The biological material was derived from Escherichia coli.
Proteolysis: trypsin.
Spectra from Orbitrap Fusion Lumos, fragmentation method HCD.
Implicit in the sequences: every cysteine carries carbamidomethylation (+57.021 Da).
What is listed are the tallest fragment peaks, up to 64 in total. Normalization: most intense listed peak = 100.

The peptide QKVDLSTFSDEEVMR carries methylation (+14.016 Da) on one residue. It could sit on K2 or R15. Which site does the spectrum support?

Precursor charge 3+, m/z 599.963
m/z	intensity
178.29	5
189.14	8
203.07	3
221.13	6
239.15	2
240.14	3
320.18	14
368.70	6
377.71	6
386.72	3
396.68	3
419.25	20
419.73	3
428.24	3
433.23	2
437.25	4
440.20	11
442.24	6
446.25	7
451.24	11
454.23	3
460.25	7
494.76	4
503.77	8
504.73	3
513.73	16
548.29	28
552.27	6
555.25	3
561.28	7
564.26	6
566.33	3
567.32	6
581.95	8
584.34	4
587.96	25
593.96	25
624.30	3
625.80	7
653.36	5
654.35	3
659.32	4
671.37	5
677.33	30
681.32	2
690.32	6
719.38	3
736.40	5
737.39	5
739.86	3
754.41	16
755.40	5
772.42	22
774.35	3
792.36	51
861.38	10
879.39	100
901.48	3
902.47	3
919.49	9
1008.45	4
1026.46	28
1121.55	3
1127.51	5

The modification is placed on R15, which gives QKVDLSTFSDEEVMR(me). Modification at R15 explains y(5) at 677.33, y(6) at 792.36 and y(7) at 879.39; modification at K2 does not.

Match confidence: good, 90%
Peak annotations:
y(1) 189.14
int. SD 203.07
b(2)-H2O 239.15
b(2)-NH3 240.14
y(2) 320.18
b(7)-H2O++ 377.71
b(7)++ 386.72
y(6)++ 396.68
y(3) 419.25
y(7)++ 440.20
b(8)-H2O++ 451.24
b(4)-NH3 454.23
b(8)++ 460.25
b(9)-H2O++ 494.76
b(9)++ 503.77
y(8)-H2O++ 504.73
y(8)++ 513.73
y(4) 548.29
b(10)-H2O++ 552.27
y(9)-H2O++ 555.25
b(10)++ 561.28
y(9)++ 564.26
b(5)-H2O 566.33
b(5)-NH3 567.32
b(5) 584.34
precursor-H2O+++ 593.96
b(11)++ 625.80
b(6)-H2O 653.36
b(6)-NH3 654.35
y(5)-H2O 659.32
b(6) 671.37
y(5) 677.33
b(12)-H2O++ 681.32
b(12)++ 690.32
b(13)++ 739.86
b(7)-H2O 754.41
b(7)-NH3 755.40
b(7) 772.42
y(6)-H2O 774.35
y(6) 792.36
y(7)-H2O 861.38
y(7) 879.39
b(8)-H2O 901.48
b(8)-NH3 902.47
b(8) 919.49
y(8)-H2O 1008.45
y(8) 1026.46
b(10) 1121.55
y(9) 1127.51